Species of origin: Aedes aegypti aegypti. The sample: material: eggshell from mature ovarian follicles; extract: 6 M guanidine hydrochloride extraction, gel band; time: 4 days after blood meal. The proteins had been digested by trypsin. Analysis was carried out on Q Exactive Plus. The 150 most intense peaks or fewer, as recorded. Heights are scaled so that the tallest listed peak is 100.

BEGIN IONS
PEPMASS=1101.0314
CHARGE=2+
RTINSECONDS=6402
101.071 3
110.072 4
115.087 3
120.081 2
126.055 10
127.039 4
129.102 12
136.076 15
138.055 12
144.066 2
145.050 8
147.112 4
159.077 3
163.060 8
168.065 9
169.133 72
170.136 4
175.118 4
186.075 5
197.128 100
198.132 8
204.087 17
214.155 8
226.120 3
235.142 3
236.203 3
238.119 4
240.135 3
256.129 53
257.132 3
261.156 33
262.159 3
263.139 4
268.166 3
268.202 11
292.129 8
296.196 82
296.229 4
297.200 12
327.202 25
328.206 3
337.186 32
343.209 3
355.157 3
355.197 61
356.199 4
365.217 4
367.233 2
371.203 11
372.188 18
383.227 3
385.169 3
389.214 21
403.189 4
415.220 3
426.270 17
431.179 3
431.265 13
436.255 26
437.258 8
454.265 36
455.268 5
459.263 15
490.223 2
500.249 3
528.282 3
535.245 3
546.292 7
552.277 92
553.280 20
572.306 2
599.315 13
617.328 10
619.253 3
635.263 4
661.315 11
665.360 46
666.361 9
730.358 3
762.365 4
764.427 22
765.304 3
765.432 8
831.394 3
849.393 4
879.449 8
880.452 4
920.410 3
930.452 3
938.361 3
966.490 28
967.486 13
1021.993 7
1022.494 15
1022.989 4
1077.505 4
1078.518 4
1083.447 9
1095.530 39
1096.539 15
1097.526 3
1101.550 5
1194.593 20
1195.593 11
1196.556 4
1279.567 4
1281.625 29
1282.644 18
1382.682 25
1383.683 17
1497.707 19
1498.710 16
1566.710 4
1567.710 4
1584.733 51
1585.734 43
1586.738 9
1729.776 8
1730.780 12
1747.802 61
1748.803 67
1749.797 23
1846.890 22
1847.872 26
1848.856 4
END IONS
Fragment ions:
| m/z | ion |
|---|---|
| 101.071 | imm Q |
| 129.102 | y1-H2O |
| 136.076 | imm Y |
| 147.112 | y1 |
| 159.077 | b2 |
| 169.133 | internal-PV-CO |
| 170.136 | internal-PV-CO 13C |
| 197.128 | internal-PV |
| 198.132 | internal-PV 13C |
| 235.142 | internal-VY-CO |
| 238.119 | b3-H2O |
| 256.129 | b3 |
| 257.132 | b3 13C |
| 261.156 | y2 |
| 262.159 | y2 13C |
| 263.139 | internal-VY |
| 268.166 | internal-APV |
| 292.129 | internal-YQ |
| 296.196 | internal-PVV |
| 297.200 | internal-PVV 13C |
| 327.202 | a4 |
| 328.206 | a4 13C |
| 337.186 | b4-H2O |
| 355.197 | b4 |
| 356.199 | b4 13C |
| 367.233 | internal-APVV |
| 371.203 | y3-H2O |
| 372.188 | y3-NH3 |
| 389.214 | y3 |
| 415.220 | internal-SDVI |
| 426.270 | a5 |
| 431.179 | internal-VESD |
| 436.255 | b5-H2O |
| 437.258 | b5-H2O 13C |
| 454.265 | b5 |
| 455.268 | b5 13C |
| 459.263 | internal-PVVY |
| 535.245 | y4-NH3 |
| 546.292 | internal-PVVYS |
| 552.277 | y4 |
| 553.280 | y4 13C |
| 599.315 | b6-H2O |
| 617.328 | b6 |
| 661.315 | internal-PVVYSD |
| 665.360 | y5 |
| 666.361 | y5 13C |
| 764.427 | y6 |
| 765.432 | y6 13C |
| 879.449 | y7 |
| 880.452 | y7 13C |
| 966.490 | y8 |
| 967.486 | y8 13C |
| 1021.993 | y18++ |
| 1022.494 | y18++ 13C |
| 1022.989 | y18++ 13C2 |
| 1095.530 | y9 |
| 1096.539 | y9 13C |
| 1194.593 | y10 |
| 1195.593 | y10 13C |
| 1281.625 | y11 |
| 1382.682 | y12 |
| 1383.683 | y12 13C |
| 1497.707 | y13 |
| 1498.710 | y13 13C |
| 1566.710 | y14-H2O |
| 1567.710 | y14-NH3 |
| 1584.733 | y14 |
| 1585.734 | y14 13C |
| 1586.738 | y14 13C2 |
| 1729.776 | y15-H2O |
| 1730.780 | y15-NH3 |
| 1747.802 | y15 |
| 1748.803 | y15 13C |
| 1749.797 | y15 13C2 |
Proposed peptide: SAPVVYSDTSVESDVIYQNK, 0.99
Modifications: none; Elemental formula: C96H149N23O36; Calculated monoisotopic mass: 2200.0536 Da; Error: -2.4 ppm; Explained intensity: 84%; Bond coverage: 18 of 19; Protein: AAEL003110-PA (AaeL_AAEL003110, Q17GD7); Location: 466-485; Protein's organism: Aedes aegypti